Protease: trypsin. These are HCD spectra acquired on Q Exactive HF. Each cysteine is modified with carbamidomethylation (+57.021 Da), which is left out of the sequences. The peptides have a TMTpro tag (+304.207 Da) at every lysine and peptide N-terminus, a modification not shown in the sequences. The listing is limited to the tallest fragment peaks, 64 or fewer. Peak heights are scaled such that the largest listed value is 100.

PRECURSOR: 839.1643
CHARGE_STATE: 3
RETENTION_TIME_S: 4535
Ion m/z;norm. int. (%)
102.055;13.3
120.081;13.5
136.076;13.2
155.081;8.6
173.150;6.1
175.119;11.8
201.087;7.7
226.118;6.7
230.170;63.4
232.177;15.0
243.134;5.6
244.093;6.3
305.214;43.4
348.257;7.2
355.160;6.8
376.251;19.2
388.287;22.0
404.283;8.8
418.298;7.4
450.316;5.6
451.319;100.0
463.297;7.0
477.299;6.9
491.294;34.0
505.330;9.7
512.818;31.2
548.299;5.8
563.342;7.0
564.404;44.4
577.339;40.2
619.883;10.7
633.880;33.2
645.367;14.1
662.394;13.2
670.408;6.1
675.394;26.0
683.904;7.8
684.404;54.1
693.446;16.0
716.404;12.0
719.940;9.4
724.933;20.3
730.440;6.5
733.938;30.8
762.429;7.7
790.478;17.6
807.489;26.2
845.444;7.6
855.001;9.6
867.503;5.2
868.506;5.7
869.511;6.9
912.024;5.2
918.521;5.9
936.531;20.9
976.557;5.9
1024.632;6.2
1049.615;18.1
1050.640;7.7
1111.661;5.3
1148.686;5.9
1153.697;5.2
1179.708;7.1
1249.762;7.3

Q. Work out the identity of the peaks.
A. 102.055 imm(E), 243.134 int EI, 244.093 int EN, 305.214 cleaved tag, 348.257 a1, 376.251 b1, 451.319 y1, 477.299 b2, 512.818 b4++, 564.404 y2, 577.339 b5++, 633.880 b6++, 675.394 b7-H2O++, 684.404 b7++, 693.446 y3, 724.933 b8-H2O++, 733.938 b8++, 790.478 b9++, 807.489 y4, 855.001 b10++, 912.024 b11++, 918.521 y5-H2O, 936.531 y5, 1024.632 b4, 1049.615 y6, 1148.686 y7

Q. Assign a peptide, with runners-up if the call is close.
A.
  ATKDEITVLENELK (prob. 99%)